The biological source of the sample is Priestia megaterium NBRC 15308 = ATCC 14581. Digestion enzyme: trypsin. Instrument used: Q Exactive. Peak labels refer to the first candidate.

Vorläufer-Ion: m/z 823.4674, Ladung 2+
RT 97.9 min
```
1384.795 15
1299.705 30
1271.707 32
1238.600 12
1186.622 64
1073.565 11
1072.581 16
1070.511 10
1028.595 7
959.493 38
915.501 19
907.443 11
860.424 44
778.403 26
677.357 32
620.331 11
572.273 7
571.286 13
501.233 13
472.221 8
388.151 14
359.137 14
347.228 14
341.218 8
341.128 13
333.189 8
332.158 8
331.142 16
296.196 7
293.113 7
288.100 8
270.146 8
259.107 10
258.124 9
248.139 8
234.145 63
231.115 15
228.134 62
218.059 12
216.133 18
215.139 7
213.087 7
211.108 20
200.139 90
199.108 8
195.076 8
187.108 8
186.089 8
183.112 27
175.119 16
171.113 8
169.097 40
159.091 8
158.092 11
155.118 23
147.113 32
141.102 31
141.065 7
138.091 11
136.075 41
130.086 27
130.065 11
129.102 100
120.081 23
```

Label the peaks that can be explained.
  147.11 y1 +K
  234.15 y2 +S
  347.23 y3 +I
  860.42 b8
  959.49 b9 +V
  1072.58 b10 +I
  1186.62 b11 +N
  1299.71 b12 +L
  130.09 y1-NH3
  216.13 y2-H2O
  129.10 a2
  1271.71 a12
  341.22 int INL
  120.08 imm F

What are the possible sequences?
GVDGFRLDVINLISK, very high

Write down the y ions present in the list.
y1, y2 and y3.

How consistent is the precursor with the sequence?
The calculated m/z equals 823.4672; accordingly, the error equals +0.2 ppm.